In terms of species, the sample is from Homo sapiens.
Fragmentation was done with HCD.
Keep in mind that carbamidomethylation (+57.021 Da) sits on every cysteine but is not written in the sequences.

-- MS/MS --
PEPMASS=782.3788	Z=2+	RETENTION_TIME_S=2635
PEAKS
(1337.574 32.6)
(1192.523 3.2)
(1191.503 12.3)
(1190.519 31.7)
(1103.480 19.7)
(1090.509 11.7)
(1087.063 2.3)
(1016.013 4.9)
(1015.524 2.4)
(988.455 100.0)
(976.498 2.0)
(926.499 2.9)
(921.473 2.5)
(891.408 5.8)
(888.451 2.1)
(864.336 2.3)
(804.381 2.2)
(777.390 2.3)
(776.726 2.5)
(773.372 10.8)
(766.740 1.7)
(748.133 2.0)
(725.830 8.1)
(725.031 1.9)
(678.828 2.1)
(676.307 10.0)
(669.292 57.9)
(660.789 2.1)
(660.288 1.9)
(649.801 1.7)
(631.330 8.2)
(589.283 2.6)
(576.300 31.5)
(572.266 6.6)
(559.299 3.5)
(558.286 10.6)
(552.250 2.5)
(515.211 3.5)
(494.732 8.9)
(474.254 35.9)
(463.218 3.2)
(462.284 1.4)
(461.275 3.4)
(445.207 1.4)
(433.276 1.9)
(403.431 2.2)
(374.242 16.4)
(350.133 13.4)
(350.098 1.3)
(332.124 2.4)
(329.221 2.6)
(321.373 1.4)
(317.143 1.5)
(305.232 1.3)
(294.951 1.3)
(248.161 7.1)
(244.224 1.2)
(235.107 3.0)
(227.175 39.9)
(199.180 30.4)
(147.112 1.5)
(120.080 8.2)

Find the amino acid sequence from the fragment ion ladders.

The precursor sits at m/z 782.3788 with charge 2+, so the neutral mass is 1562.743 Da.

y ladder, read from the C-terminal end, beginning with water plus a proton (19.018):
y1 147.112: +128.094 = K
y2 248.161: +101.049 = T
y4 474.254: +226.093 = possibly E + P (order not shown)
y5 589.283: +115.029 = D
y6 676.307: +87.024 = S
y7 804.381: +128.074 = Q
y8 891.408: +87.027 = S
y9 988.455: +97.047 = P
y10 1103.480: +115.025 = D
y11 1190.519: +87.039 = S
y12 1337.574: +147.055 = F
MH+ minus the last y ion: 226.18 = perhaps L/I + L/I

b ladder as read from the N-terminus, with a proton (1.007) as the base:
b2 227.175: +226.168 = perhaps L/I + L/I
b3 374.242: +147.067 = F
b4 461.275: +87.033 = S
b5 576.300: +115.025 = D
b? 888.451: +312.151 = an unread stretch
b? 1090.509: +202.058 = possibly A + M, or D + S (order not shown)

So far the sequence reads (226.168 Da)FSDPSQSD(226.093 Da)TK, with masses in place of the unread parts.

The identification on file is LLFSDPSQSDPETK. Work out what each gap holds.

LL accounts for the 226.168 gap (calc. 226.168).
PE accounts for the 226.093 gap (calc. 226.095).
Calculated mass 1562.746 Da; observed 1562.743 Da.

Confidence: secure
Fragment annotation:
147.112 y1
248.161 y2
474.254 y4
589.283 y5
676.307 y6
804.381 y7
891.408 y8
988.455 y9
494.732 y9^2
1103.480 y10
552.250 y10^2
1190.519 y11
1337.574 y12
669.292 y12^2
725.830 y13^2
227.175 b2
374.242 b3
461.275 b4
576.300 b5
888.451 b8
1090.509 b10
572.266 y5-17
660.288 y12-18^2
660.789 y12-17^2
558.286 b5-18
199.180 a2
433.276 a4
773.372 precursor-18^2
235.107 int. FS
332.124 int. FSD-18
350.133 int. FSD
463.218 int. LFSD
515.211 int. PSQSD
120.080 immonium F